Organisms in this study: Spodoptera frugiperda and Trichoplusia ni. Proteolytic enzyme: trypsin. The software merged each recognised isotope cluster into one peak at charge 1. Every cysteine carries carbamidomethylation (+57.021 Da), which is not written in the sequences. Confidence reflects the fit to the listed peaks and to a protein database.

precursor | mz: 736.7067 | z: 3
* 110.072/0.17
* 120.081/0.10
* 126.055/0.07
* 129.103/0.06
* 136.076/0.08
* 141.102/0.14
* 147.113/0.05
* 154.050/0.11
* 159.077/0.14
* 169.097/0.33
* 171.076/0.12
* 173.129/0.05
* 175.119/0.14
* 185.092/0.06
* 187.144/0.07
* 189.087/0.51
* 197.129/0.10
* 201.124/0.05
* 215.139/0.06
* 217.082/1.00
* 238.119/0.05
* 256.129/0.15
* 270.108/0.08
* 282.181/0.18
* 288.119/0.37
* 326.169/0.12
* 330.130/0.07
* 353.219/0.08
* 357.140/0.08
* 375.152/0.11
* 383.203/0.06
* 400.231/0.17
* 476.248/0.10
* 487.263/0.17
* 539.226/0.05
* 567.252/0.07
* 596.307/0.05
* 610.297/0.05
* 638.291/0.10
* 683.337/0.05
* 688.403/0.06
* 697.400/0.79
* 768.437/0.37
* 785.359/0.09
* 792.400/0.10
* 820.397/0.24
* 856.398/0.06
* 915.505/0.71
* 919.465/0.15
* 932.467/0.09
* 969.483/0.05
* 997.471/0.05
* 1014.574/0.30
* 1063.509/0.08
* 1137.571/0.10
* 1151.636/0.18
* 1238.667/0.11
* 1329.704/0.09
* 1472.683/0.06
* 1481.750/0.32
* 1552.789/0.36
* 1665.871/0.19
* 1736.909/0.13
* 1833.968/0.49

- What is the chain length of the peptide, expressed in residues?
  Its length is 23 residues.

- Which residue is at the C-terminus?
  R, arginine.

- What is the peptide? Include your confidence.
  SEASPALAGGESHVFAPISPAGR
P(correct): 0.99

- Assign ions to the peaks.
  175.119 = y1 | 400.231 = y4 | 487.263 = y5 | 697.400 = y7 | 768.437 = y8 | 915.505 = y9 | 1014.574 = y10 | 1151.636 = y11 | 1238.667 = y12 | 1481.750 = y15 | 1552.789 = y16 | 1665.871 = y17 | 1736.909 = y18 | 1833.968 = y19 | 217.082 = b2 | 288.119 = b3 | 375.152 = b4 | 383.203 = y4-NH3 | 270.108 = b3-H2O | 357.140 = b4-H2O | 189.087 = a2 | 141.102 = int. PA-CO | 159.077 = int. AS | 169.097 = int. PA | 173.129 = int. IS-CO | 185.092 = int. SP | 201.124 = int. IS | 238.119 = int. ASP-H2O | 256.129 = int. ASP | 282.181 = int. PAL | 353.219 = int. PALA | 110.072 = immonium H | 120.081 = immonium F

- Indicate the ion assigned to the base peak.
  m/z 217.082 is b2: the first 2 residues (SE), charge 1+.

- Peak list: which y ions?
  y1, y4, y5, y7, y8, y9, y10, y11, y12, y15, y16, y17, y18 and y19.

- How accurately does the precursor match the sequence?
  By calculation the m/z is 736.7063, which means an error of +0.5 ppm.

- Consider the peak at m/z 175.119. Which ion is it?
  m/z: 175.119 | Ion: y1 | Description: the last residue (R), charge 1+